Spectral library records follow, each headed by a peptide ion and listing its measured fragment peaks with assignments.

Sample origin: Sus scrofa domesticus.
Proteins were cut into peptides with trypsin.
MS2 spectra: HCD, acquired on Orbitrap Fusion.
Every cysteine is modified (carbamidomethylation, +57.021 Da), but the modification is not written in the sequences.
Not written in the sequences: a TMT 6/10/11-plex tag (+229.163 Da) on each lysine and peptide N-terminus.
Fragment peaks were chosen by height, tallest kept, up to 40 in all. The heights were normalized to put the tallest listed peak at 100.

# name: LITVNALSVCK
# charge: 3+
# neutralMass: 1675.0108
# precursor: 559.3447
# m/z (Th)	RA	ion
110.071	12
120.081	12
133.043	9	immonium C(cam)
136.076	12
155.081	9
159.113	16
173.492	16
230.170	64	whole tag
248.181	17
268.657	10	y2^2
315.259	7	a1
319.726	12
329.693	7
343.254	24	b1
375.166	7
376.276	100	y1
447.313	26
456.338	29	b2
476.274	8
489.360	27
518.350	18
536.306	99	y2
539.376	24	b3-H2O
544.293	14
557.386	59	b3
603.329	7
613.314	10
631.325	31
635.375	20	y3
638.444	11	b4-H2O
656.454	47	b4
678.381	13
689.475	9
722.407	51	y4
744.409	22
770.497	71	b5
790.431	13
841.534	41	b6
857.493	14
1023.639	11	b8-H2O
Confidence in the match: high

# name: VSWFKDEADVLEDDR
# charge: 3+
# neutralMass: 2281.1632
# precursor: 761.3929
# m/z (Th)	RA	ion
110.071	21
120.081	12	immonium F
136.076	13
159.091	12	immonium W
173.492	26
175.119	36	y1
183.149	8
212.103	8
230.170	100	whole tag
248.181	32
290.146	47	y2
301.243	12	a1
329.239	14	b1
341.182	14
376.276	40
405.172	7	y3
463.309	10
576.393	13
604.329	8
611.356	13	b6^2
645.376	11
683.857	13
697.392	11
724.386	11
746.369	15	y6
768.910	40	b9^2
775.394	8
775.898	9
803.461	8
818.449	18	b10^2
831.455	9
832.456	9
944.541	11
977.476	9	y14^2
997.018	10	b13^2
1054.540	8	b14^2
1061.479	8	y9
1063.047	14
1363.801	8
1364.804	12
Confidence in the match: high

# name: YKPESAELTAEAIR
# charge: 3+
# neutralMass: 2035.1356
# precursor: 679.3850
# m/z (Th)	RA	ion
173.495	64
175.118	52	y1
230.170	100	whole tag
248.180	30
359.239	22	y3
361.751	26
365.238	19	a1
375.749	22	b2^2
376.275	23
393.233	19	b1
447.312	12
474.798	12
488.796	18	b4^2
532.313	10	b5^2
568.331	17
595.372	10
618.353	21
632.352	53	b7^2
640.364	11
646.877	15
660.366	15	y6
673.716	10
688.893	25	b8^2
717.402	11
730.412	25	b9-H2O^2
739.416	22	b9^2
739.918	25	b9^2 M+1
765.933	12	b10-H2O^2
766.432	16	b10-H2O^2 M+1
773.451	18	y7
774.935	15	b10^2
822.461	21	y13^2
839.455	19	b11^2
902.487	11	y8
904.491	13
939.514	16
940.008	44
941.012	78
1060.561	18	y10
1286.654	31	y12
Confidence in the match: high

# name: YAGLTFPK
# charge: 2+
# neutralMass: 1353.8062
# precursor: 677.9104
# m/z (Th)	RA	ion
110.071	20
120.081	25	immonium F
136.076	7	immonium Y
149.559	8
173.149	5
175.119	13
186.153	6
188.159	7
230.170	100	whole tag
248.180	63
273.071	9
343.254	7
365.238	17	a1
376.275	32	y1
393.233	15	b1
456.338	6
464.270	13	b2
473.328	20	y2
477.322	8
490.317	6
493.257	9
517.283	5
527.375	5
530.349	23
545.276	11
565.318	21
645.883	6
653.381	7
655.434	5
673.335	14
790.501	5
800.414	6
825.470	10
882.491	9	b6
891.547	6	y6
915.443	6
962.585	7	y7
1197.681	9
1199.691	9
1200.693	11
Confidence in the match: high